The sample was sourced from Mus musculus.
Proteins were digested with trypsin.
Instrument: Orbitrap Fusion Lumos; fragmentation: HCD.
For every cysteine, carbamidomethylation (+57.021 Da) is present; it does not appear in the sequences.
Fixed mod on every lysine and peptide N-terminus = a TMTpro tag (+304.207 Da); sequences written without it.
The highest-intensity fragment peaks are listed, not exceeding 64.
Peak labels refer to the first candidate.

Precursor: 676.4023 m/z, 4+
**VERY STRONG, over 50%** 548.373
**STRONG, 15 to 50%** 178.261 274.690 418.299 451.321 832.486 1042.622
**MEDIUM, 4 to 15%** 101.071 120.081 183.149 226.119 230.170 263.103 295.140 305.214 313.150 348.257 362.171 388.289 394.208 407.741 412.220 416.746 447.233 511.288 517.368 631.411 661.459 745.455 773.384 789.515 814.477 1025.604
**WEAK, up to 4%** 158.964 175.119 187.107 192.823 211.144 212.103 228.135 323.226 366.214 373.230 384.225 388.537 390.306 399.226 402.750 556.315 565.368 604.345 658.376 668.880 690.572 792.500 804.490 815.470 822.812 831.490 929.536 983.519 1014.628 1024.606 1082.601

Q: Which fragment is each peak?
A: 101.071 [Q immonium], 120.081 [F immonium], 183.149 [PL-CO internal], 187.107 [SV internal], 211.144 [PL internal], 226.119 [PQ internal], 228.135 [VQ internal], 263.103 [FD internal], 274.690 [y2^2], 295.140 [PQS-H2O internal], 305.214 [whole tag], 313.150 [PQS internal], 362.171 [VFD internal], 390.306 [a1], 412.220 [NSPL internal], 418.299 [b1], 451.321 [y1], 511.288 [PQSVV internal], 517.368 [b2], 548.373 [y2], 631.411 [b3], 661.459 [y3], 745.455 [b4], 789.515 [y4], 804.490 [a5], 814.477 [b5-H2O], 832.486 [b5], 929.536 [b6], 1014.628 [a7], 1024.606 [b7-H2O], 1025.604 [b7-NH3], 1042.622 [b7]

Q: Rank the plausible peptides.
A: LVNNSPLPQSVVFDVQIPK
P(correct): 0.99
Other possibilities: none

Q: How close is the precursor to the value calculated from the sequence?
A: The m/z calculates to 676.3989, so the error is +5.1 ppm.

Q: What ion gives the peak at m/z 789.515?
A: Identity of m/z 789.515: y4 - the last 4 residues (QIPK), charge 1+.

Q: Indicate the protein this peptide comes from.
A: Inter-alpha-trypsin inhibitor heavy chain H2 (Itih2, Q61703), residues 94 to 112.

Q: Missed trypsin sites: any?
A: No missed cleavages.